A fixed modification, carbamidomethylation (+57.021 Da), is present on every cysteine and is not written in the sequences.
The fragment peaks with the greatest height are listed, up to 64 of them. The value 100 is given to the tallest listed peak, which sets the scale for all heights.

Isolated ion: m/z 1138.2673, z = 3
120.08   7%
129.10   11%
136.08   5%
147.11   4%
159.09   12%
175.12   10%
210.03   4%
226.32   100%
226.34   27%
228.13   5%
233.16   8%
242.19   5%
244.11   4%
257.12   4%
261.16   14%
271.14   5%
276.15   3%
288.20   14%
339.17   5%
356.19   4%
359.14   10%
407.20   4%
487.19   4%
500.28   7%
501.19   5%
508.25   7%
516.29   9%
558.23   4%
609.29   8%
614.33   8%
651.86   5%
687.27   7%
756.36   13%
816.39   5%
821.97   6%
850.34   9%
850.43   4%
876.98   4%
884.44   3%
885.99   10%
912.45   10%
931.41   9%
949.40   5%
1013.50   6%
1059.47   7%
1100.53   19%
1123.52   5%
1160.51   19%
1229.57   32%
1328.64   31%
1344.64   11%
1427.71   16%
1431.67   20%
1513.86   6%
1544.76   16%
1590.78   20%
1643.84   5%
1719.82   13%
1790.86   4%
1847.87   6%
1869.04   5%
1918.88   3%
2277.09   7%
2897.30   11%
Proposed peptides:
  LFLKKPSETQELVQQVLSLATQDSDNPDLR | 90%
Mods: none
Error: -2.5 ppm
Protein match: AP-2 complex subunit beta (Ap2b1, P62944)
Protein's organism: Rattus norvegicus
Observed mass: 3411.780 Da
Peak assignments: 1431.67 y13, 1160.51 y10, 1544.76 y14, 288.20 y2, 261.16 b2, 1344.64 y12, 175.12 y1, 931.41 y8, 614.33 y5, 233.16 a2, 1059.47 y9, 120.08 imm F, 500.28 y4, 1513.86 b13, 816.39 y7, 1869.04 b16, 356.19 int(VQQ), 876.98 b15-NH3(2+)

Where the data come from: Taxon: Rattus norvegicus. Experimental condition: strain: Brown Norway; material: visual cortex; treatment: orchiectomy. Protein digestion was performed with trypsin. Acquisition instrument: Orbitrap Exploris 480.